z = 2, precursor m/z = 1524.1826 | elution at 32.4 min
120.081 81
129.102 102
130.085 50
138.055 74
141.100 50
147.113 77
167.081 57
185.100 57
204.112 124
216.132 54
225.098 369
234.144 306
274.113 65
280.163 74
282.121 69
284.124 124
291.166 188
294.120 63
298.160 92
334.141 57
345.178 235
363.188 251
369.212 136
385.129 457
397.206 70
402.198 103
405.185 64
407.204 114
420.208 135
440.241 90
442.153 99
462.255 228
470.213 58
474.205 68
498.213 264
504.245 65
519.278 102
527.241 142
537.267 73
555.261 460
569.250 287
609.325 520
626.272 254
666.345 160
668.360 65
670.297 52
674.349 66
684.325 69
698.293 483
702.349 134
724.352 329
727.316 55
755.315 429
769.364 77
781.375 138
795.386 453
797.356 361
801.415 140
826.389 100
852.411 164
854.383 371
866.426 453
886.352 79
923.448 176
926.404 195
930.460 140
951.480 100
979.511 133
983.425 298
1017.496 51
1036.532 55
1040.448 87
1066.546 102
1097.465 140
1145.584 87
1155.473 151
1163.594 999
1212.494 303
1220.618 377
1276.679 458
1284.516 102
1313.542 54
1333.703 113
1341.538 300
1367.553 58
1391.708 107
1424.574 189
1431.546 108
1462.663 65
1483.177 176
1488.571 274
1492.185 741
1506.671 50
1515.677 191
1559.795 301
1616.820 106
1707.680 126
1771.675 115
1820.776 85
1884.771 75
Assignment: SHC(cam)IAE(cam)VENDEM(ox)PADLPSLAADFVESK
Est. probability: 30%
Alternatives: SHC(cam)IAEVENDE(cam)M(ox)PADLPSLAADFVESK (15%); SHC(cam)IAEVE(cam)NDEM(ox)PADLPSLAADFVESK (15%); SHC(cam)IAEVEND(cam)EM(ox)PADLPSLAADFVESK (10%)
Same sequence; the site is what is uncertain.
Measured neutral mass: 3046.351 Da
Fragment ions for the first candidate: 120.081: imm F, 129.102: y1-H2O+, 130.085: y1-NH3+, 147.113: y1+, 216.132: y2-H2O+, 225.098: b2+, 234.144: y2+, 284.124: int. PAD, 334.141: int. ADF, 345.178: y3-H2O+, 363.188: y3+, 369.212: int. PSLA, 385.129: b3+, 397.206: int. PADL, 462.255: y4+, 498.213: b4+, 569.250: b5+, 609.325: y5+, 724.352: y6+, 727.316: a6+, 755.315: b6+, 795.386: y7+, 826.389: a7+, 854.383: b7+, 866.426: y8+, 886.352: b15++, 979.511: y9+, 983.425: b8+, 1066.546: y10+, 1097.465: b9+, 1145.584: y11-H2O+, 1163.594: y11+, 1212.494: b10+, 1276.679: y12+, 1313.542: a11+, 1341.538: b11+, 1391.708: y13+, 1424.574: b12-CH4SO+, 1488.571: b12+, 1492.185: prec-CH4SO++, 1515.677: prec-NH3++, 1559.795: y15+, 1771.675: b15+, 1820.776: b16-CH4SO+, 1884.771: b16+

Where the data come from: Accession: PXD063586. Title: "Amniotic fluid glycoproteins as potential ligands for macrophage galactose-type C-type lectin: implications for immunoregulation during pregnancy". Origin (species): Homo sapiens. Experimental condition: material: amniotic fluid. Peptides were produced with trypsin as the protease. MS/MS acquired on Orbitrap Exploris 480.